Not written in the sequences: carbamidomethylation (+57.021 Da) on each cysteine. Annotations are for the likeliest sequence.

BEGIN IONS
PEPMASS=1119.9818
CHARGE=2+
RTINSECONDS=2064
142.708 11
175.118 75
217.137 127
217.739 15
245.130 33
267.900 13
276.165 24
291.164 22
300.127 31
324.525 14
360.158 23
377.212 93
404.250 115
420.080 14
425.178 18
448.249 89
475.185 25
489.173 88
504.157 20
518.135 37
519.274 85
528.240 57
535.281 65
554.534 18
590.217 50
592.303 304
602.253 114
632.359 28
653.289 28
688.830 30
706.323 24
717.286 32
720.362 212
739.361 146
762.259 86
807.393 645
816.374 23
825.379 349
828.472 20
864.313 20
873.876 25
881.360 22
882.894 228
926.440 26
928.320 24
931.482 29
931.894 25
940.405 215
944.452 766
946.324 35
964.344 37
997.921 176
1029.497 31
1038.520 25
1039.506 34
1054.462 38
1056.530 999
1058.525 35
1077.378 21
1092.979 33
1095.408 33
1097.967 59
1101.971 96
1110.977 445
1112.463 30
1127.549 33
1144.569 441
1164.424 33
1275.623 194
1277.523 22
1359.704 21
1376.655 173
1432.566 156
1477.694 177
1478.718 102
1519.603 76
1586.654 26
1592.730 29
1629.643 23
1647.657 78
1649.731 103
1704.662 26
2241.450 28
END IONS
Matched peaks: y1 at 175.118, a2 at 217.137, b2 at 245.130, y2 at 276.165, b3 at 360.158, y3 at 377.212, y4 at 448.249, b4 at 475.185, y5 at 535.281, b5 at 590.217, y6 at 592.303, y13(2+) at 688.830, y7 at 720.362, y14(2+) at 739.361, b7 at 762.259, y8 at 807.393, y16-H2O(2+) at 816.374, y16(2+) at 825.379, y17(2+) at 882.894, y9-H2O at 926.440, y18(2+) at 940.405, y9 at 944.452, b9 at 964.344, y19(2+) at 997.921, y20(2+) at 1054.462, b10-H2O at 1077.378, p-H2O(2+) at 1110.977, y11-NH3 at 1127.549, y11 at 1144.569, b11-H2O at 1164.424, y12 at 1275.623, y13 at 1376.655, b13 at 1432.566, y14 at 1477.694, b14 at 1519.603, y15 at 1592.730, b15-H2O at 1629.643, b15 at 1647.657, y16 at 1649.731, b16 at 1704.662
Peptide: MLDDDGDTTMSLHSQGSATTR [0.99]
Molecular formula: C87H143N27O38S2
Cleavages seen: 19 of 20
From protein: C-type lectin domain family 1 member A (CLEC1A, Q8NC01)
Position in protein: 11-31
Species: Homo sapiens
Neutral mass: 2237.949 Da
Residues the ladder does not order: S11-L12

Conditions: The sample material stems from Homo sapiens. MS/MS fragmentation: HCD.